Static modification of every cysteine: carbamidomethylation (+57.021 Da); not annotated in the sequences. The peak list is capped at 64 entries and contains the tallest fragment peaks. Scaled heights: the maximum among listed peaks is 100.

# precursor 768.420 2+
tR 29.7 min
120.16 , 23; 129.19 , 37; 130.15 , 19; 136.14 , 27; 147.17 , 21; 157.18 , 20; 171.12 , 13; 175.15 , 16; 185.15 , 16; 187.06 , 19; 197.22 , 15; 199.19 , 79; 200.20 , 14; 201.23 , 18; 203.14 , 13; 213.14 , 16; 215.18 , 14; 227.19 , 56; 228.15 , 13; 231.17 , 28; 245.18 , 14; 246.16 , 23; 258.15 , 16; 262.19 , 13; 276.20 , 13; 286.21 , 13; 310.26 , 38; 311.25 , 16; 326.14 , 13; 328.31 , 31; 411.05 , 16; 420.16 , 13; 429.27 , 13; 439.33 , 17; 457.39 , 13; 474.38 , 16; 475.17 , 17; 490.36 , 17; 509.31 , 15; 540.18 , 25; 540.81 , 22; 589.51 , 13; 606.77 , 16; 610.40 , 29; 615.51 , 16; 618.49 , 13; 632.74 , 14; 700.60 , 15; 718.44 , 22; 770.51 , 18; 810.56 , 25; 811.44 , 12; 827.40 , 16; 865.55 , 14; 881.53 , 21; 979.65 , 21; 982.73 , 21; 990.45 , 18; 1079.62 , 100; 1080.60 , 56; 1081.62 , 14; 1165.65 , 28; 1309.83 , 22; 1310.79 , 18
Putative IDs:
1. ILTEPTASITAQYK, probability 99%
Calculated mass: 1534.8243 Da; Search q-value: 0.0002; Order taken from the database: S8-I9, A11-Q12
Fragment matches: y1-H2O = 129.19, Imm-Y = 136.14, y1 = 147.17, a2 = 199.19, b2 = 227.19, y2 = 310.26, b3 = 328.31, a4 = 429.27, b4-H2O = 439.33, b4 = 457.39, y4 = 509.31, y5 = 610.40, y7 = 810.56, y7 iso1 = 811.44, y8 = 881.53, y9 = 982.73, y10 = 1079.62, y10 iso1 = 1080.60, y12 = 1309.83, y12 iso1 = 1310.79

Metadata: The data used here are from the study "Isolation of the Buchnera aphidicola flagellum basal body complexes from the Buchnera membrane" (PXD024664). Species sampled: Buchnera aphidicola str. APS (Acyrthosiphon pisum). Experimental condition: strain: APS (symbiont of Acyrthosiphon pisum); material: Buchnera cells isolated from pea aphids; host: Acyrthosiphon pisum line LSR1, 4th instar. Cleaved with trypsin. MS used: Orbitrap Fusion. Fragment masses are of low resolution, good to about 0.5 m/z.